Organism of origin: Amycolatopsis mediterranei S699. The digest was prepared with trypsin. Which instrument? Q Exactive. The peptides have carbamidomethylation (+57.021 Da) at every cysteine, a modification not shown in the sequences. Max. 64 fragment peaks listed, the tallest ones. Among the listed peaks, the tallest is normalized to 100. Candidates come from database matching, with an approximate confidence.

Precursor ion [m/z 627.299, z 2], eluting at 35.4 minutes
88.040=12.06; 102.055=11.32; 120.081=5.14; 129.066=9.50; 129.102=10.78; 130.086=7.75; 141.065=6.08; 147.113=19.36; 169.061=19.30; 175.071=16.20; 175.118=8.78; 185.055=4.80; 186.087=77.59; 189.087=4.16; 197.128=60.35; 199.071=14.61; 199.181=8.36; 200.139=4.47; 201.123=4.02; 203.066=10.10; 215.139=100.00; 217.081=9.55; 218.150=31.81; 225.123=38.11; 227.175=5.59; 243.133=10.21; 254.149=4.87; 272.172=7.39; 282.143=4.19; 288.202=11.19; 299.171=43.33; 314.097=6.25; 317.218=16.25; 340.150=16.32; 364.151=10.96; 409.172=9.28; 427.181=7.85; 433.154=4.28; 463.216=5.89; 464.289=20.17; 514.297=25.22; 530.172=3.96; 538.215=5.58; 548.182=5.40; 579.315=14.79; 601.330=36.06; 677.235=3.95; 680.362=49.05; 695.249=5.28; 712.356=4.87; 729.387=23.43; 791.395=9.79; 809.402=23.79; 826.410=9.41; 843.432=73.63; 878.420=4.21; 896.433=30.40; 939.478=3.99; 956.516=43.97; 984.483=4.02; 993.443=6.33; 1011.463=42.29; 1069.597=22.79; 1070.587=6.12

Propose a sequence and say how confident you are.
ELDSETDFVAK (prob. 99%)

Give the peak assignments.
y1+ +K (147.113), y2+ +A (218.150), y3+ +V (317.218), y4+ +F (464.289), y5+ +D (579.315), y6+ +T (680.362), y7+ +E (809.402), y8+ +S (896.433), y9+ +D (1011.463), b2+ +EL (243.133), y1-H2O+ (129.102), y1-NH3+ (130.086), y2-H2O+ (200.139), y2-NH3+ (201.123), y7-H2O+ (791.395), y8-H2O+ (878.420), y9-H2O+ (993.443), b2-H2O+ (225.123), b3-H2O+ (340.150), b4-H2O+ (427.181), a1+ (102.055), a2+ (215.139), internal-DS-CO (175.071), internal-DS-H2O (185.055), internal-SE-CO (189.087), internal-SE-H2O (199.071), internal-DS (203.066), internal-SE (217.081), internal-TDF (364.151), internal-DSET (433.154), internal-TDFV (463.216), immonium D (88.040), immonium F (120.081)

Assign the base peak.
At m/z 215.139: a2+, corresponding to the first 2 residues (EL), charge 1+, minus CO.

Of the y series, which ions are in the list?
y1, y2, y3, y4, y5, y6, y7, y8 and y9.

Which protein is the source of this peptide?
Elongation factor Ts (tsf, A0A9R0NTU0), residues 71 to 81.